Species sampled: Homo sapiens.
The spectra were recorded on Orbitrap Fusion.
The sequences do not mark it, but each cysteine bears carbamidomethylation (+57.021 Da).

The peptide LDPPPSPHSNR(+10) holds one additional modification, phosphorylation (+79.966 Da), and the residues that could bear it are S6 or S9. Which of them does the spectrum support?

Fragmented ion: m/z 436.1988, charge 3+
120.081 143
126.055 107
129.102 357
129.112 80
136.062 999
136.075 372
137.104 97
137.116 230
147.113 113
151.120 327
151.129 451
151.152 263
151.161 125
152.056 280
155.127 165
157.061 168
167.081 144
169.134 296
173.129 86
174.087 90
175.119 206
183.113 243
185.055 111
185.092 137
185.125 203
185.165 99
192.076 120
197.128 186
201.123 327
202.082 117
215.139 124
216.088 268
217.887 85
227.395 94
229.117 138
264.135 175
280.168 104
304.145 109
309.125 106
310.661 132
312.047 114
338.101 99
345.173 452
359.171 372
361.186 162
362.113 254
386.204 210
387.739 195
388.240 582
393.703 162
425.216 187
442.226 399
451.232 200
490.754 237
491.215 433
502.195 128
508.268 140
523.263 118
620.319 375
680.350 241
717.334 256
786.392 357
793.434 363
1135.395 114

With the modification at S6, the peptide reads LDPPPS(ph)PHSNR(+10). When tested against y5^2 at 310.661, y3 at 386.204 and y5 at 620.319, the placement at S6 holds and the placement at S9 does not.

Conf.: 99%
Fragment annotation:
y1 185.13
y3 386.20
y4 523.26
y5 620.32
y5^2 310.66
y8^2 491.22
b2 229.12
y3-NH3^2 185.09
y6-H3PO4^2 345.17
y7-H3PO4 786.39
y7-H3PO4^2 393.70
y8-H3PO4^2 442.23
y9-H3PO4^2 490.75
a2 201.12
int(PPS(ph)) 362.11